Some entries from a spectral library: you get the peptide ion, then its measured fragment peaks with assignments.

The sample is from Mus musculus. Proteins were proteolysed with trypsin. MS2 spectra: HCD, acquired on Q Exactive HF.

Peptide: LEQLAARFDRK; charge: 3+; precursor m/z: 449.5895
<peaks>
[101.072] 10 "imm(Q)"
[102.055] 15 "imm(E)"
[104.053] 5
[110.072] 27
[112.087] 4 "imm(R-NH3)"
[116.071] 8
[120.081] 11 "imm(F)"
[125.071] 11
[129.066] 4
[129.102] 31 "y1-H2O+"
[130.087] 19 "y1-NH3+"
[136.076] 20
[141.066] 6
[147.113] 31 "y1+"
[167.081] 16
[173.129] 5
[175.119] 10
[177.102] 20
[183.150] 7
[185.092] 100
[186.124] 5
[187.144] 4
[196.061] 5
[197.128] 8
[204.135] 9
[205.097] 21
[211.144] 5
[213.087] 21
[214.155] 4
[215.139] 46 "a2+"
[216.254] 39
[227.102] 14
[240.098] 5
[243.134] 16 "b2+"
[249.163] 6
[260.198] 10
[262.141] 8
[301.189] 5
[301.307] 7
[303.214] 11 "y2+"
[320.174] 4
[325.187] 19
[341.195] 6
[343.198] 18 "a3+"
[351.201] 11
[361.208] 5 "y5++"
[362.680] 4
[363.207] 6
[364.227] 6
[368.198] 7
[382.192] 4
[391.723] 24
[396.261] 6
[396.730] 5 "y6++"
[400.265] 5
[411.708] 4
[421.220] 16
[424.254] 7
[424.742] 9
[431.199] 4
[431.716] 9
[432.251] 15 "y7++"
[471.254] 5
[475.253] 16
[479.768] 7
[480.266] 14
[488.775] 57
[497.317] 11
[507.718] 4
[535.298] 7
[535.784] 9
[539.284] 14
[543.815] 11 "y9-H2O++"
[544.303] 25 "y9-NH3++"
[552.289] 6
[552.817] 84 "y9++"
[553.307] 61
[553.799] 25
[554.293] 7
[555.288] 5
[569.313] 4
[588.339] 14
[589.334] 4
[599.821] 8
[600.320] 9
[608.333] 15
[608.832] 16 "y10-NH3++"
[616.811] 10
[617.339] 63 "y10++"
[629.754] 5
[636.333] 5
[667.380] 4
[685.387] 97
[692.344] 4
[701.387] 7
[725.360] 10
[802.411] 6
[844.378] 4
[931.466] 5
[973.421] 7
</peaks>
Chance of being right: 99%

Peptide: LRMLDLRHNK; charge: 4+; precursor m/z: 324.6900
<peaks>
[101.071] 11
[101.108] 8 "imm(K)"
[104.053] 31 "imm(M)"
[110.072] 33 "imm(H)"
[115.087] 10
[120.081] 34
[129.102] 56 "y1-H2O+"
[130.086] 26 "y1-NH3+"
[135.599] 6 "b2++"
[142.537] 5
[143.118] 10
[147.113] 37 "y1+"
[155.081] 22
[156.077] 8
[182.093] 7
[183.150] 6
[184.264] 6
[190.133] 7
[201.105] 7
[201.124] 9
[209.092] 7
[216.813] 17
[216.839] 100
[223.138] 17 "y5+++"
[223.472] 18
[226.118] 6
[244.129] 7 "y2-NH3+"
[246.644] 9
[251.151] 6
[253.166] 87 "b2-NH3+"
[261.155] 7 "y2+"
[266.160] 10
[270.162] 11
[270.192] 51 "b2+"
[281.160] 8
[284.172] 22
[298.189] 7
[299.173] 6 "y7+++"
[301.306] 21
[301.347] 11
[312.504] 9
[318.180] 7
[328.182] 21
[334.203] 28 "y5++"
[342.996] 19
[370.682] 8
[373.237] 20 "a3+"
[382.711] 10 "y6-H2O++"
[385.218] 10 "int. DLR"
[391.716] 25 "y6++"
[395.227] 7
[401.232] 21 "b3+"
[448.261] 11 "y7++"
[484.756] 9
[516.260] 22 "int. RMLD"
[519.279] 6
[522.278] 19 "int. DLRH"
[527.779] 9
[537.283] 7 "y4-NH3+"
[539.303] 10
[544.326] 9
[549.302] 17
[629.330] 10
[654.340] 8
[672.384] 7
</peaks>
Chance of being right: 99%